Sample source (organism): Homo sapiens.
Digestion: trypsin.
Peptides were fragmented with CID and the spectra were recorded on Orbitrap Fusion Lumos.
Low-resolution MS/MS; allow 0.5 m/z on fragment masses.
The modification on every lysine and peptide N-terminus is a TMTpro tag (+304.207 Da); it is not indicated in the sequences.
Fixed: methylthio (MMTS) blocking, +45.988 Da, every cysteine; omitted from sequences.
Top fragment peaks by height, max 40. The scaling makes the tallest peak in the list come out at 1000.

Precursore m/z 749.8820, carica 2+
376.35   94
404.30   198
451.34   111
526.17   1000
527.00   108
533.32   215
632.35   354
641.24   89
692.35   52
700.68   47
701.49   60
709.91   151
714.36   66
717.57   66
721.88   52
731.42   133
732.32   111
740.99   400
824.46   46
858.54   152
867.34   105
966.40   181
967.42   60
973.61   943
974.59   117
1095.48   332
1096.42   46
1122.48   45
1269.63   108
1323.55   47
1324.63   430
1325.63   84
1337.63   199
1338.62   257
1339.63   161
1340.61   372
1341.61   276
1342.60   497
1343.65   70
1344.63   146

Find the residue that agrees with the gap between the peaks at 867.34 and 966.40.
Subtraction gives 99.06, which matches the residue mass of valine (V) (99.07).

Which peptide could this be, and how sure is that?
* VEVILDCSDR - very high, 99%

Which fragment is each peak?
mz,ion
526.17,y4
973.61,b6
1324.63,b9
740.99,prec-H2O++
632.35,b3
1095.48,y9
533.32,b2
404.30,b1
966.40,y8
858.54,b5
974.59,b6 iso1
527.00,y4 iso1
867.34,y7
376.35,a1
641.24,y5
1325.63,b9 iso1
717.57,a4
967.42,y8 iso1
1096.42,y9 iso1
1122.48,b7

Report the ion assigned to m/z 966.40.
The ion y8 accounts for m/z 966.40: the last 8 residues (VILDCSDR), charge 1+.

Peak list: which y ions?
y4, y5, y7, y8 and y9.

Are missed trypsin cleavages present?
No.